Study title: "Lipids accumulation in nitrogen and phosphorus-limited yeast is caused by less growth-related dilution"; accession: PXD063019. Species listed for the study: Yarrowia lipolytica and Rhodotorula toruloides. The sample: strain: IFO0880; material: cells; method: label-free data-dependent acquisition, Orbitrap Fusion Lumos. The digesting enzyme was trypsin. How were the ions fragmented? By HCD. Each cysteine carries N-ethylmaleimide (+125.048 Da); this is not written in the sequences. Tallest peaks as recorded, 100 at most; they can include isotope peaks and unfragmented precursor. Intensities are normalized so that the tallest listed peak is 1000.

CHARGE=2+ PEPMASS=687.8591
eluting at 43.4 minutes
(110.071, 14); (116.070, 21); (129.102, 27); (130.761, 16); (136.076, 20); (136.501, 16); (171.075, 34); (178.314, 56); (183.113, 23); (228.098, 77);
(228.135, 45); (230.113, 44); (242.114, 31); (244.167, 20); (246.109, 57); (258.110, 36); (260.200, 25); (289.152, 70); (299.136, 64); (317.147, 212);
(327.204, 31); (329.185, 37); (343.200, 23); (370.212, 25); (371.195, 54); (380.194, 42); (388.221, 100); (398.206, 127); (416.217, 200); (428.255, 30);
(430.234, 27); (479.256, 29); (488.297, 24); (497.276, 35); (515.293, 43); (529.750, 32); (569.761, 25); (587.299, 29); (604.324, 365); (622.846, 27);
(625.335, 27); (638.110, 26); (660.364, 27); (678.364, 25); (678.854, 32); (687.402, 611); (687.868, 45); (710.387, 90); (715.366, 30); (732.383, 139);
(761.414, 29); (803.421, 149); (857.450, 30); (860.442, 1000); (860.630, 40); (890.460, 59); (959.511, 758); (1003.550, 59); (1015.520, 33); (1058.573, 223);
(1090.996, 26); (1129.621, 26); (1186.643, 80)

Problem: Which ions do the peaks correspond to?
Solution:
| m/z | ion |
|---|---|
| 604.324 | y6 |
| 732.383 | y7 |
| 803.421 | y8 |
| 860.442 | y9 |
| 959.511 | y10 |
| 1058.573 | y11 |
| 1129.621 | y12 |
| 1186.643 | y13 |
| 246.109 | b3 |
| 317.147 | b4 |
| 416.217 | b5 |
| 1015.520 | b11 |
| 587.299 | y6-NH3 |
| 171.075 | b2-H2O |
| 228.098 | b3-H2O |
| 299.136 | b4-H2O |
| 398.206 | b5-H2O |
| 497.276 | b6-H2O |
| 625.335 | b8-H2O |
| 289.152 | a4 |
| 388.221 | a5 |
| 678.854 | prec-H2O 2+ |
| 687.868 | prec 2+ |
| 228.135 | int. GAV |
| 230.113 | int. TGA |
| 327.204 | int. GAVV |
| 329.185 | int. TGAV |

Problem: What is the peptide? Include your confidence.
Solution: STGAVVGAQPFGGAR
Posterior probability: 0.99

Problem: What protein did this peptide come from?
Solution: Multifunctional fusion protein (RHTO0S_02e08922g, A0A061AHE0, Rhodotorula toruloides), residues 500 to 514; number of other genes with the same peptide: 2.

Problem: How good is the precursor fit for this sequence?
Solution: A theoretical m/z of 687.8599 puts the error at -1.1 ppm.

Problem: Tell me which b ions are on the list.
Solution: b3, b4, b5 and b11.

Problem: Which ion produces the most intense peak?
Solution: The ion at m/z 860.442 is y9, corresponding to the last 9 residues (GAQPFGGAR), charge 1+.